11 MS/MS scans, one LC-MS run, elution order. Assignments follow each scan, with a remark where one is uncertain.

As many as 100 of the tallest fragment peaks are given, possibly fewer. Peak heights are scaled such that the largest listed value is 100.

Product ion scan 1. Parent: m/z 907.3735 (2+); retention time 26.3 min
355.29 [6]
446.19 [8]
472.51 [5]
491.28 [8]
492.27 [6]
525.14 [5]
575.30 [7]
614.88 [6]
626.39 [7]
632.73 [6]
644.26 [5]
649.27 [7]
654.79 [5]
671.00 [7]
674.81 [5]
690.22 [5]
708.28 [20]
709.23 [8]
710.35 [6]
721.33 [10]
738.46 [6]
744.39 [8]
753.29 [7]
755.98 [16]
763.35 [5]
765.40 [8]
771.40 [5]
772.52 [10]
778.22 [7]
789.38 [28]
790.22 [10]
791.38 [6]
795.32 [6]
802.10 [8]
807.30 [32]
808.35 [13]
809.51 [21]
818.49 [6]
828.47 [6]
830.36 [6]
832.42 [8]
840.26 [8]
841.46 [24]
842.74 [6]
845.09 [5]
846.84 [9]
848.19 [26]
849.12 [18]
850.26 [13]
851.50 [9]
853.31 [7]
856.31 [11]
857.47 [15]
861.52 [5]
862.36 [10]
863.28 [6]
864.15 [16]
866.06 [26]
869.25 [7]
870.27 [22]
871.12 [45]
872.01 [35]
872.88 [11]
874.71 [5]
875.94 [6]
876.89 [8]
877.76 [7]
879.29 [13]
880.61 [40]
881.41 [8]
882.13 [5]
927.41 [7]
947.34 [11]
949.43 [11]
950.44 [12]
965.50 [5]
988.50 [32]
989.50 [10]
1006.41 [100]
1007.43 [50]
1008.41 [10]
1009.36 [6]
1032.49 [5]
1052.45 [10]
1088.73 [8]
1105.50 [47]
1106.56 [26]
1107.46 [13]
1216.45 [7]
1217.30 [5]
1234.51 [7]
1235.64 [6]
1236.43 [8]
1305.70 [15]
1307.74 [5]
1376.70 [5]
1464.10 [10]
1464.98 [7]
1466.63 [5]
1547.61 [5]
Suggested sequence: DSM(ox)SAAEVGTGQY(ph)ATTK isolated at M+1 [0.85]; or DSM(ox)SAAEVGTGQYAT(ph)TK isolated at M+1 [0.05]
Matched peaks (best match): b7-H2O = 690.22, b7 = 708.28, b7 M+1 = 709.23, b8-H2O = 789.38, b8-H2O M+1 = 790.22, b8 = 807.30, b8 M+1 = 808.35, y7-H2O = 830.36, b10-H2O = 947.34, y8 = 949.43, b10 = 965.50, y9 = 1006.41, y9 M+1 = 1007.43, y10 = 1105.50, y10 M+1 = 1106.56, y11-H2O = 1216.45, y11-H2O M+1 = 1217.30, y11 = 1234.51, y11 M+1 = 1235.64, y12 = 1305.70, y13 = 1376.70, b15-H2O = 1547.61

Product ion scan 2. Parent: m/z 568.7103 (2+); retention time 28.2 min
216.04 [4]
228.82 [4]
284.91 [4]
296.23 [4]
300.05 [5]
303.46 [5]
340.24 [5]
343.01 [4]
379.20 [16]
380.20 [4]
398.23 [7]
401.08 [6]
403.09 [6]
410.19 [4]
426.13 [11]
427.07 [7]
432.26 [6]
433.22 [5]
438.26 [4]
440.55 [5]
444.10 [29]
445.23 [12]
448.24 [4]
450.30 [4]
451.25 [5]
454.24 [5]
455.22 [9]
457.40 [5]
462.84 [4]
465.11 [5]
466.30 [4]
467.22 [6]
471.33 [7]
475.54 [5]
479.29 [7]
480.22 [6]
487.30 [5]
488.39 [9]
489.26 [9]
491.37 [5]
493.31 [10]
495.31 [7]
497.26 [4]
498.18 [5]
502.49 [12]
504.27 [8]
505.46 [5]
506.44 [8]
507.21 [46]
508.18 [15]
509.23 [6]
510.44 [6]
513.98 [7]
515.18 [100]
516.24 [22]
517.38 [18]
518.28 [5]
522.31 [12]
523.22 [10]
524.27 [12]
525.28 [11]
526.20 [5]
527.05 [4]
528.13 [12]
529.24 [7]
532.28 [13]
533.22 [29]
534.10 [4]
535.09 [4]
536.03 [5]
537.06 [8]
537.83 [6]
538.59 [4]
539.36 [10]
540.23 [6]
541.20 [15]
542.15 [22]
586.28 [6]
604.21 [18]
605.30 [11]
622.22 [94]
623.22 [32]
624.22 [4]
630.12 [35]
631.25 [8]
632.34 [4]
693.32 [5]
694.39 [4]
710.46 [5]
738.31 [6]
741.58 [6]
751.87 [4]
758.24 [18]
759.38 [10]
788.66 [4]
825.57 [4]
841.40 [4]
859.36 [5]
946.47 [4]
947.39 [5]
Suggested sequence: Y(ph)SLADQTSGD [0.90]; or YS(ph)LADQTSGD [0.10]
Matched peaks (best match): a1 = 216.04, y4 = 379.20, y4 M+1 = 380.20, b3-H2O = 426.13, b3 = 444.10, b3 M+1 = 445.23, b4-H2O = 497.26, y5 = 507.21, y5 M+1 = 508.18, b4 = 515.18, b4 M+1 = 516.24, y6-H2O = 604.21, y6 = 622.22, y6 M+1 = 623.22, b5 = 630.12, b5 M+1 = 631.25, y7 = 693.32, b6 = 758.24, b6 M+1 = 759.38, b7-H2O = 841.40, b7 = 859.36

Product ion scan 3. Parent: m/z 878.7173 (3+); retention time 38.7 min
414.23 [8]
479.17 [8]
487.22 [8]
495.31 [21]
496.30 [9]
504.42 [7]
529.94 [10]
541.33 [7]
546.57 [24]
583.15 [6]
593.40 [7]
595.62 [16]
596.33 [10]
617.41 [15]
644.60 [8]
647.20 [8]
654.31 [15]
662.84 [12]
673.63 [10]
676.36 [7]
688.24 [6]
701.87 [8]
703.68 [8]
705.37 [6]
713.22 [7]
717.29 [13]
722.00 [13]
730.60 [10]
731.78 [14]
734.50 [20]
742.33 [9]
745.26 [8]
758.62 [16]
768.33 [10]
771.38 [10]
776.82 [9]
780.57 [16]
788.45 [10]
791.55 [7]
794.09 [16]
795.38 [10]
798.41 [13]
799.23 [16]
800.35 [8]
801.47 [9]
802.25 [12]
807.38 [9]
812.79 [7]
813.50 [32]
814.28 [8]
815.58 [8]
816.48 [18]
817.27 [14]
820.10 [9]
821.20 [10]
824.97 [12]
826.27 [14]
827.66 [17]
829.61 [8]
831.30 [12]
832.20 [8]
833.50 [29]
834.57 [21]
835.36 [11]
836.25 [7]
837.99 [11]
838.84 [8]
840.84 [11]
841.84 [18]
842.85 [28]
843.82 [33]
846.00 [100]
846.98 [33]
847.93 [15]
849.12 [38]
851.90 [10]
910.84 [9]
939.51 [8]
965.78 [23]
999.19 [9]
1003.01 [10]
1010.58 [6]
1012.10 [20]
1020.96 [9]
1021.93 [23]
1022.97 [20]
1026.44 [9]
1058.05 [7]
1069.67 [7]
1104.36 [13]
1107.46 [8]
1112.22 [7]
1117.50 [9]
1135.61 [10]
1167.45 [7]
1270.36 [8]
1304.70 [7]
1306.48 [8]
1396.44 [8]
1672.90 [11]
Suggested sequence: RRLS(ph)PPSSSAASSY(ph)SFSDLNSTR isolated at M+1 [0.15]; or RRLSPPSSS(ph)AASSY(ph)SFSDLNSTR isolated at M+1 [0.10]; or RRLSPPSS(ph)SAASSY(ph)SFSDLNSTR isolated at M+1 [0.05]; or RRLSPPSSSAAS(ph)SY(ph)SFSDLNSTR isolated at M+1 [0.05]
Matched peaks (best match): b4-H3PO4 = 495.31, b4-H3PO4 M+1 = 496.30, b4 = 593.40, y6-NH3 = 688.24, y6 = 705.37, y12-H2O 2+ = 713.22, precursor-H3PO4 3+ = 846.00, y8 = 939.51, y19 2+ = 1020.96, y9 = 1026.44, y20 2+ = 1104.36, y21-H3PO4 2+ = 1112.22

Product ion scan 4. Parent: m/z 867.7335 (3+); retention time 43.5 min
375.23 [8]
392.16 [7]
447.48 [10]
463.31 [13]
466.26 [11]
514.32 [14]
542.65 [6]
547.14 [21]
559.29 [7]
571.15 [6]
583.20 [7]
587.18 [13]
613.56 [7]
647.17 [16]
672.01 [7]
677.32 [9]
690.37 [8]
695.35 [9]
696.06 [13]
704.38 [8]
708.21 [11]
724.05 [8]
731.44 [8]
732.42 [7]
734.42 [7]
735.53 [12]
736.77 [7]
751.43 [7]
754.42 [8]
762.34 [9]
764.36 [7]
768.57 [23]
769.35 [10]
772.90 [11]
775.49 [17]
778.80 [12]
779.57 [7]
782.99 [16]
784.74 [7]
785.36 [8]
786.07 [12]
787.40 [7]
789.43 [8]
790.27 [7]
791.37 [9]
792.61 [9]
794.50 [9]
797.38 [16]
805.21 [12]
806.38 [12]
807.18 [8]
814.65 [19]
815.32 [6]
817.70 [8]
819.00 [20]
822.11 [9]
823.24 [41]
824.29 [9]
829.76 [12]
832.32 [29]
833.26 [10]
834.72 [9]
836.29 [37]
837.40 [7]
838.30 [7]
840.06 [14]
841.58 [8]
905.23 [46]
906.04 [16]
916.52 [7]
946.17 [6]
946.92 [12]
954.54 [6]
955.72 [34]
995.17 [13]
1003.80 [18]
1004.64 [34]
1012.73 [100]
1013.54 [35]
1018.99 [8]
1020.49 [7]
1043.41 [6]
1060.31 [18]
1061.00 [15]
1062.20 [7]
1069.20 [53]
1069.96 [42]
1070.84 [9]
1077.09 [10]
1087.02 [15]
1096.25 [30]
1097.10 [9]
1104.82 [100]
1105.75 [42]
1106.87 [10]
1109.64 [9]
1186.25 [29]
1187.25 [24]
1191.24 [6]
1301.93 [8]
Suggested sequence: NNYALNTTATY(ph)AEPYRPIQYR isolated at M+2 [0.80]; or NNYALNTTATYAEPY(ph)RPIQYR isolated at M+2 [0.10]
Matched peaks (best match): b3-NH3 = 375.23, b3 = 392.16, b4 = 463.31, y3 = 466.26, b5-NH3 = 559.29, y10 2+ = 647.17, b6 = 690.37, b13 2+ = 754.42, y11 2+ = 768.57, b7 = 791.37, y12 2+ = 819.00, y6 = 832.32, y6 M+1 = 833.26, y14 2+ = 905.23, y15 2+ = 955.72, y16 2+ = 1012.73, y17 2+ = 1069.20, y18 2+ = 1104.82, y19 2+ = 1186.25

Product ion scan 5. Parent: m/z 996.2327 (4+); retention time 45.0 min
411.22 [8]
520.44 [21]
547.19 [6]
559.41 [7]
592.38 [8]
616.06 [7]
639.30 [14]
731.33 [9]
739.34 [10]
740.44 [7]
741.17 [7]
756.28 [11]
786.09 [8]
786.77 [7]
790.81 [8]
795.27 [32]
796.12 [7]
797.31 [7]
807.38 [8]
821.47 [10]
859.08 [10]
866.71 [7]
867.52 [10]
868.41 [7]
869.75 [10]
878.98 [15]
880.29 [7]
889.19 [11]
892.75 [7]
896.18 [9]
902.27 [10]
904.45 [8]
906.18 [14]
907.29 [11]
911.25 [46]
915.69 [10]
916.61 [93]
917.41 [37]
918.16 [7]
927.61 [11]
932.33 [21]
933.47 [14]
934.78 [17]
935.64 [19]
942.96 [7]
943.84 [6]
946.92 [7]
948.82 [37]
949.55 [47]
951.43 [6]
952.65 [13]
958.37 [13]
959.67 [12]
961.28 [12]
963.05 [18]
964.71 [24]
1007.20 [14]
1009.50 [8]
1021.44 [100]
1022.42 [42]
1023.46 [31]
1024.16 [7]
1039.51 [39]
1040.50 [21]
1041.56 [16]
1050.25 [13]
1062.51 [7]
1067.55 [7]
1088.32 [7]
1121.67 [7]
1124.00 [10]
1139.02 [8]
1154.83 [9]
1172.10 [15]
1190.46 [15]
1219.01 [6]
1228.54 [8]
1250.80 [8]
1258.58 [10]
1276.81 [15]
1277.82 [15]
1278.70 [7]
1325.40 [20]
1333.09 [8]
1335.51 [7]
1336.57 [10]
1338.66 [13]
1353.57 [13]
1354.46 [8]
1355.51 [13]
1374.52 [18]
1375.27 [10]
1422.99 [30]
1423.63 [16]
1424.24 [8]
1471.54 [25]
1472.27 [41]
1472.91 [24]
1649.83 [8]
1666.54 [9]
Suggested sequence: RY(ph)EPIQATPPPPPLPSQY(ph)AQPSQPVTSASLHIHSK isolated at M+2 [0.50]; or RY(ph)EPIQATPPPPPLPS(ph)QYAQPSQPVTSASLHIHSK isolated at M+2 [0.35]
Matched peaks (best match): y7 2+ = 411.22, b8 2+ = 520.44, b5 = 739.34, y15 2+ = 795.27, y7 = 821.47, y16 2+ or b15-H2O 2+ = 859.08, b6 = 867.52, b6 M+1 = 868.41, b16 2+ = 911.25, y25 3+ = 916.61, y26 3+ = 948.82, b8-H2O = 1021.44, b8-H2O M+1 = 1022.42, b8 = 1039.51, b8 M+1 = 1040.50, y10-H2O = 1062.51, y21 2+ = 1172.10, y22 2+ = 1228.54, y12 = 1276.81, y12 M+1 = 1277.82, y25 2+ = 1374.52, y26 2+ = 1422.99, y27 2+ = 1471.54

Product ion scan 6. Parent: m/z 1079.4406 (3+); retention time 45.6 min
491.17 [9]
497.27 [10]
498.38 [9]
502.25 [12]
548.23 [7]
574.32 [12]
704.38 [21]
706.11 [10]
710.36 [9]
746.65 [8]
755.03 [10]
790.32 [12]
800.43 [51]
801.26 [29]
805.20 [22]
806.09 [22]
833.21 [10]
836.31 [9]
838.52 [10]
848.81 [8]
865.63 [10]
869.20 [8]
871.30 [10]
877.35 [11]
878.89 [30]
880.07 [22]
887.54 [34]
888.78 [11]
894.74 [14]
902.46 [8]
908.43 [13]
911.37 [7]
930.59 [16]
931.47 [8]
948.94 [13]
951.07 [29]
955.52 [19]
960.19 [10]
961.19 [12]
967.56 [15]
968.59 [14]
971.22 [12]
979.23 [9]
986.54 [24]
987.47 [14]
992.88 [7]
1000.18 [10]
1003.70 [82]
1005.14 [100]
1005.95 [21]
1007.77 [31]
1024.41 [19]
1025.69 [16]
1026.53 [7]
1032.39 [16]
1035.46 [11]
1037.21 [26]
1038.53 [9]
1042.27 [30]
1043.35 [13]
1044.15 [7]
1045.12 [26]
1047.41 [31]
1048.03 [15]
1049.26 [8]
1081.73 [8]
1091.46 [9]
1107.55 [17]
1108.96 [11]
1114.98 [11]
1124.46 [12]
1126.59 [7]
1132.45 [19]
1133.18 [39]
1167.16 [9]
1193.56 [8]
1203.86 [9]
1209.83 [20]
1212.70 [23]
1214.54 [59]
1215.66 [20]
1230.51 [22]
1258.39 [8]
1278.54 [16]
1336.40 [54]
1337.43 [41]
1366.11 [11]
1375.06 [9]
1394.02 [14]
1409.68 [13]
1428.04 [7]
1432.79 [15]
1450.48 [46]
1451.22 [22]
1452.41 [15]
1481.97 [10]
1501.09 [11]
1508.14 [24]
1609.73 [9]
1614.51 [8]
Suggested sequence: GYNDDY(ph)YEESYFTTRTYGEPESAGPSR isolated at M+2 [0.60]; or GYNDDYY(ph)EESYFTTRTYGEPESAGPSR isolated at M+2 [0.25]; or GY(ph)NDDYYEESYFTTRTYGEPESAGPSR isolated at M+2 [0.10]
Matched peaks (best match): b5-NH3 = 548.23, y6 = 574.32, b6-H2O = 790.32, y8 = 800.43, y8 M+1 = 801.26, y15 2+ = 805.20, y9-H2O = 911.37, y17 2+ = 960.19, b7 = 971.22, y10 = 986.54, y10 M+1 = 987.47, b15 2+ = 992.88, y18 2+ = 1003.70, y21 2+ = 1214.54, y24 2+ = 1450.48

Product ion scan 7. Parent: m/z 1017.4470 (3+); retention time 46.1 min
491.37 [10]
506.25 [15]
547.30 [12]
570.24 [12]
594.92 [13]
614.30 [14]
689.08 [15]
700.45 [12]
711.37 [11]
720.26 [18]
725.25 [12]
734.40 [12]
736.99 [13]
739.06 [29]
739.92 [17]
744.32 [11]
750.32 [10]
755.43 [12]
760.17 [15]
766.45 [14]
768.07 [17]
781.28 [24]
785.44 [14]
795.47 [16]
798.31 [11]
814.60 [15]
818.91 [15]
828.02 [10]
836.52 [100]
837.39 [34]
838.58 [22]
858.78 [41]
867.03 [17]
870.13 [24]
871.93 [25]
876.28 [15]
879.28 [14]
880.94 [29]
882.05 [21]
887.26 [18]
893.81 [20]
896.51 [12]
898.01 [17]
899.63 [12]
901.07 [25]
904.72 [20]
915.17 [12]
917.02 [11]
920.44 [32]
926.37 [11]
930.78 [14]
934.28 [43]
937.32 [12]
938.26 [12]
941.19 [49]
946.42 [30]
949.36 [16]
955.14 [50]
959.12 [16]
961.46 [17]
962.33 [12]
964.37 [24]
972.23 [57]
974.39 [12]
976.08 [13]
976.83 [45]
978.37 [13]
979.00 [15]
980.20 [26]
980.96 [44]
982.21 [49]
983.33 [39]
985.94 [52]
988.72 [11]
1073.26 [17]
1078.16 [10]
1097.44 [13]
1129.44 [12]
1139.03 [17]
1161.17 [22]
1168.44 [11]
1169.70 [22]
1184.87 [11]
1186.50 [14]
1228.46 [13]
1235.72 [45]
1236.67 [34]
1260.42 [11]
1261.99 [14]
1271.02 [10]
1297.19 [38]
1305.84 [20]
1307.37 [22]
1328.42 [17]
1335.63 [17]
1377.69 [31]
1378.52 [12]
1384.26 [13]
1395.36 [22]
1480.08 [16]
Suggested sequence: SHNVAAGSY(ph)EAPLPPGSFHGDFAYGTYR isolated at M+2 [0.20]; or S(ph)HNVAAGSYEAPLPPGSFHGDFAYGTYR isolated at M+2 [0.10]; or SHN(deam)VAAGS(ph)YEAPLPPGSFHGDFAYGTYR isolated at M+1 [0.10]; or SHNVAAGS(ph)YEAPLPPGSFHGDFAYGTYR isolated at M+2 [0.10]
Matched peaks (best match): y15 2+ = 836.52, b17 2+ = 858.78, y17 2+ = 941.19, b9-H2O = 949.36, y18 2+ = 976.83, y10 = 1186.50, b13 = 1377.69, b13 M+1 = 1378.52

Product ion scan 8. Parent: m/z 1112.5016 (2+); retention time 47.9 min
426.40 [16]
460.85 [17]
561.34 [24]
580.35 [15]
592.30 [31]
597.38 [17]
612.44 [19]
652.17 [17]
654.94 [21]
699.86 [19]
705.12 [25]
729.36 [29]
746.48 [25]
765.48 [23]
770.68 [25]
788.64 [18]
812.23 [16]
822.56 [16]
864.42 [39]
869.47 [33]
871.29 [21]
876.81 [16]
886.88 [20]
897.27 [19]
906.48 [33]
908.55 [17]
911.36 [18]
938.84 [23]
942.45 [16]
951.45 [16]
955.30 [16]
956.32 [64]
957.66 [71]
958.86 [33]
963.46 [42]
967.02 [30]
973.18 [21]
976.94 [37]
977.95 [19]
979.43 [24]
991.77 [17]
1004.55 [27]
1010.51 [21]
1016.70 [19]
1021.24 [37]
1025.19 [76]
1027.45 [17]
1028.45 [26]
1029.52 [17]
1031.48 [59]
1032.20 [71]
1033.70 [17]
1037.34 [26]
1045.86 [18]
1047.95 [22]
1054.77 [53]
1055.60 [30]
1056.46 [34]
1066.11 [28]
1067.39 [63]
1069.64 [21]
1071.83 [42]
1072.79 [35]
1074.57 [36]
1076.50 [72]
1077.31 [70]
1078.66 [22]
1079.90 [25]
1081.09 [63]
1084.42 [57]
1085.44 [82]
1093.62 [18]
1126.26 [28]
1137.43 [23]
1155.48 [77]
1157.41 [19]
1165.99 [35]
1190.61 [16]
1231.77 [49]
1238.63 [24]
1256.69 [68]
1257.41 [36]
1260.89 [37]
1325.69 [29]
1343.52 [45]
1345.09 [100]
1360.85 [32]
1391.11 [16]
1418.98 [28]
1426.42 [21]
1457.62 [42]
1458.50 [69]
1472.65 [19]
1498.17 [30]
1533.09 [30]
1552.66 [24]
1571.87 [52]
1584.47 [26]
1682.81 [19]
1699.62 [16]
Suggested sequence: YVELFLNSTAGASGGAY(ph)EHR isolated at M+2 [0.95]
Matched peaks: y14 2+ = 729.36, b6 = 765.48, y6 = 812.23, y7 = 869.47, y8 = 956.32, y9 = 1027.45, b9 or y10-NH3 = 1067.39, y10 = 1084.42, y11-H2O = 1137.43, y11 = 1155.48, y12 = 1256.69, a13 = 1325.69, y13 = 1343.52, y14 = 1457.62, y15-H2O = 1552.66

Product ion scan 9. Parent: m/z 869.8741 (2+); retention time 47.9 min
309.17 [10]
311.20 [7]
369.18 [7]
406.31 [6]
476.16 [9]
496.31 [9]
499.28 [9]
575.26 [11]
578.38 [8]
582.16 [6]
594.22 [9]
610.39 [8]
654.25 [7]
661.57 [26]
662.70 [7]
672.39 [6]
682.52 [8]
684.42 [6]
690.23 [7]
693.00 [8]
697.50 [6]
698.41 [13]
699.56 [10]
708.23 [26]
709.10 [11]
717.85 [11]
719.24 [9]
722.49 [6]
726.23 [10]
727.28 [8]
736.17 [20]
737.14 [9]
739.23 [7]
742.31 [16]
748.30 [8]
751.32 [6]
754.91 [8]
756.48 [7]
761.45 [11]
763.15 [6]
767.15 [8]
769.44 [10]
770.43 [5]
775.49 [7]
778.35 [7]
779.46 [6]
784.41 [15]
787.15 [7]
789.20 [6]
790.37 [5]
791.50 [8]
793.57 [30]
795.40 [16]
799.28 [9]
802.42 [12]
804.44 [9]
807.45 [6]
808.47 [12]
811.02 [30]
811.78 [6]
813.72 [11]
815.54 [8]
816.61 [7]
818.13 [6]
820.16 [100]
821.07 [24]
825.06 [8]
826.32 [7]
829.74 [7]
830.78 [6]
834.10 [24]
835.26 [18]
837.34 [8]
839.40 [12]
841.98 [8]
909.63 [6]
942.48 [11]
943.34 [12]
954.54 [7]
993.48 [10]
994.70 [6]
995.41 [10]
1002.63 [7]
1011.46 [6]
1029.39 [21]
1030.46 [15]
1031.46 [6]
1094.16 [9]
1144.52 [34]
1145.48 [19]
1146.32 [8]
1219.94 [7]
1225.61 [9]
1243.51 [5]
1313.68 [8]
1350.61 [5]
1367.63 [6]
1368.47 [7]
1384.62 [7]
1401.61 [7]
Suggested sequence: APS(ph)ASVDSSLY(ph)NLPR isolated at M+2 [0.80]; or APSAS(ph)VDSSLY(ph)NLPR isolated at M+2 [0.10]
Matched peaks (best match): b4-H3PO4 = 309.17, b5-H2O = 476.16, y4 = 499.28, b6-H2O = 575.26, b7-H2O = 690.23, b7 = 708.23, b7 M+1 = 709.10, y5 = 742.31, b9-H3PO4 or y14-H3PO4 2+ = 784.41, b8 = 795.40, precursor-H3PO4 2+ = 820.16, y6-H2O = 837.34, y7 = 942.48, b10 = 995.41, y8-H2O = 1011.46, y8 = 1029.39, y8 M+1 = 1030.46, y9 = 1144.52, y9 M+1 = 1145.48, y10 = 1243.51, b13-H3PO4 = 1367.63, y12-NH3 = 1384.62, y12 = 1401.61

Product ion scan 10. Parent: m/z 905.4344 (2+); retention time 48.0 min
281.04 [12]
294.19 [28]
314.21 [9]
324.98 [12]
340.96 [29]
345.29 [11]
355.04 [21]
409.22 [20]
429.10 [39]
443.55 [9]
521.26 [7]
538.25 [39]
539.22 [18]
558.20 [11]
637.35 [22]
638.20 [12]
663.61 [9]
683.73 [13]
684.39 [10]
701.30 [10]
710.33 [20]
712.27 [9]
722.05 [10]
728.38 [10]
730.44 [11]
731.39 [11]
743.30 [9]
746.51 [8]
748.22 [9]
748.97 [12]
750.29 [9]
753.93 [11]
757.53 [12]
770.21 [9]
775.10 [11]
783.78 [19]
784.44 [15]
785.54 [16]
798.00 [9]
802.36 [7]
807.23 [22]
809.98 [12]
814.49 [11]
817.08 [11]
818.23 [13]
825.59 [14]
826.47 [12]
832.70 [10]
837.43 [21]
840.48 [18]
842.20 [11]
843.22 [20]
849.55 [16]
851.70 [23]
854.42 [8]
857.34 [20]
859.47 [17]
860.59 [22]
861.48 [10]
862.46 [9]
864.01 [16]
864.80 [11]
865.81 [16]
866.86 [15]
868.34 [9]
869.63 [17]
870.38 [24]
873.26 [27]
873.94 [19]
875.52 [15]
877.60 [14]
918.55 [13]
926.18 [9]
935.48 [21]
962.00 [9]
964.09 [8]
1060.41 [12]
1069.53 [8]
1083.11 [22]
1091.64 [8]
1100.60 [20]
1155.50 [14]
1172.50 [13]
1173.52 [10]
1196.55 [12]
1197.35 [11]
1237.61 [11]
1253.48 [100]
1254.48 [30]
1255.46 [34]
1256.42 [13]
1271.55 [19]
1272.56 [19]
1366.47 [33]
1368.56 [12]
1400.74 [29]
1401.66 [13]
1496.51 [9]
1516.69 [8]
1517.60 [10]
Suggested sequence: LEAELGN(deam)M(ox)QGLVEDFK [0.80]
Matched peaks: y2 = 294.19, b3 = 314.21, y3 = 409.22, y4-NH3 = 521.26, y4 = 538.25, y4 M+1 = 539.22, y5 = 637.35, y5 M+1 = 638.20, y12 2+ = 684.39, b7-H2O = 710.33, b7 = 728.38, y13 2+ = 748.97, y6 = 750.29, y14 2+ = 784.44, b8-H2O = 857.34, y8 = 935.48, b10 = 1060.41, b11-H2O = 1155.50, b14 = 1516.69

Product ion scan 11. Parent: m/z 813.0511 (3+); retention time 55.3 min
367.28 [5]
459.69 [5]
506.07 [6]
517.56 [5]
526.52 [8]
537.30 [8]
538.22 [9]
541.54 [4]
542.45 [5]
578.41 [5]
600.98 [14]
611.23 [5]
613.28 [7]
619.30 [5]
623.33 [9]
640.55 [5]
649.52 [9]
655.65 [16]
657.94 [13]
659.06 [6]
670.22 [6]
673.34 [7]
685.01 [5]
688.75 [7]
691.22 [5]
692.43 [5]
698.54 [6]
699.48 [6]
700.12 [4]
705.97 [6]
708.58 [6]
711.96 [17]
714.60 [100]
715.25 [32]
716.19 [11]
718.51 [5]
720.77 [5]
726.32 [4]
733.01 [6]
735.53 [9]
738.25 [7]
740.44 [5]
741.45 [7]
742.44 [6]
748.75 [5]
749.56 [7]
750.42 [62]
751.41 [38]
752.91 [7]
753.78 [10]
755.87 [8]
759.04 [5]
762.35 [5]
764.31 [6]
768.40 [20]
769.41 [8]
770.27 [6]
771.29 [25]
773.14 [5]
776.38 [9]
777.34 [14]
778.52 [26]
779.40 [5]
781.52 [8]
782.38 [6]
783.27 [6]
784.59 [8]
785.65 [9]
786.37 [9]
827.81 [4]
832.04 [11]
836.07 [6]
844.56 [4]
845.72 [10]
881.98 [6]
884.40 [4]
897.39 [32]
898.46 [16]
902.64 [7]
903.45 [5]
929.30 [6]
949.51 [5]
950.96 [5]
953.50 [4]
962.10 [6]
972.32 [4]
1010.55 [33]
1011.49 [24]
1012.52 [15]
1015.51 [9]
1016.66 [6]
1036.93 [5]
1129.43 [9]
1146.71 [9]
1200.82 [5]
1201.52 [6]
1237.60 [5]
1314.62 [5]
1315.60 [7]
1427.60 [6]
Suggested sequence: PNEPVSDYINANIIM(ox)PEFETK [0.90]
Matched peaks: b5 = 537.30, b11 2+ = 600.98, y10 2+ = 619.30, b12 2+ = 657.94, y12 2+ = 711.96, b13 2+ = 714.60, y6 = 750.42, y6 M+1 = 751.41, y13 2+ = 768.40, b14 2+ = 771.29, y7 = 897.39, y7 M+1 = 898.46, y16 2+ = 950.96, y8 = 1010.55, y8 M+1 = 1011.49, b9 = 1015.51, b9 M+1 = 1016.66, b10 = 1129.43, y10 = 1237.60, b12 = 1314.62, b13 = 1427.60

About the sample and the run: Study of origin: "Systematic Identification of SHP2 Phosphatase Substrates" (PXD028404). Sample organism: Homo sapiens. Conditions of this sample: strain: HEK293 SHP2 knockout; material: cells; genotype: SHP2 C459S/D425A substrate-trapping mutant. Proteolysis was carried out with trypsin. Instrument = LTQ Orbitrap Velos; fragmentation = CID. The fragment scans are low resolution (about ±0.5 m/z).